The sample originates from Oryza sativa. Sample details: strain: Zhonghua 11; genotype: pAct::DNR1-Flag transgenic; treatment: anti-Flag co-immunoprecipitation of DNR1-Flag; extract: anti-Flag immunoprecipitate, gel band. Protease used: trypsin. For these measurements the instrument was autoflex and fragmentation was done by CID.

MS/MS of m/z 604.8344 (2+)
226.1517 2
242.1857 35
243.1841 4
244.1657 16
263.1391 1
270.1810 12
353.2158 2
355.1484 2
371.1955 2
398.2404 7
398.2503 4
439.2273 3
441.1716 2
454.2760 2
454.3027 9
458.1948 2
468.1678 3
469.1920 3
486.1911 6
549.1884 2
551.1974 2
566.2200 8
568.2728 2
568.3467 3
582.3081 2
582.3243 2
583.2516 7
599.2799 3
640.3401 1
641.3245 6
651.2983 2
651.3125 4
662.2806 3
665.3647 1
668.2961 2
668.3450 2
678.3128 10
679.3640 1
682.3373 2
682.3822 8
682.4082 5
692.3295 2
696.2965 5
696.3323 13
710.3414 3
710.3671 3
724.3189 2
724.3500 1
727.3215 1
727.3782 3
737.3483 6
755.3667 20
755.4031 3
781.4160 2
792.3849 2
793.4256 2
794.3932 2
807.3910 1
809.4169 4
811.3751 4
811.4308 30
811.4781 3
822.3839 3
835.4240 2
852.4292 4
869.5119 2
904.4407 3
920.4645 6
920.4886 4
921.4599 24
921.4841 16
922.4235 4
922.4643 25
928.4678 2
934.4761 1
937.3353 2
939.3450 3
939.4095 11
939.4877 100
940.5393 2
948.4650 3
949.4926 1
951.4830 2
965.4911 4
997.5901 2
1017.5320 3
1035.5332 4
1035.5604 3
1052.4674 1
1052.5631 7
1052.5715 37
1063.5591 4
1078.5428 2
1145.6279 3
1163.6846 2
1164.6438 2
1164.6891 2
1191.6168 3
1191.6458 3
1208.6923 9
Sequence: [Carbamidomethyl]-VLQENNPIPK
Confidence: 85%
Elemental formula: C53H89N15O17
Precursor error: -1.5 ppm
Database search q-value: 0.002
Protein match: Os01g0178000 protein (P0509B06.2-1, A2ZPW5)
Location: 158-167
Organism: Oryza sativa
Measured neutral mass: 1207.654 Da
Ion assignments: 242.1857 is a2+, 244.1657 is y2+, 270.1810 is b2+, 371.1955 is int LQE, 398.2404 is b3+, 439.2273 is int NNPI, 454.3027 is y4+, 486.1911 is int QENN, 568.3467 is y5+, 641.3245 is b5+, 665.3647 is y6-NH3+, 682.3822 is y6+, 727.3782 is a6+, 755.3667 is b6+, 793.4256 is y7-H2O+, 811.4308 is y7+, 921.4841 is y8-H2O+, 922.4643 is y8-NH3+, 939.4877 is y8+, 1052.5715 is y9+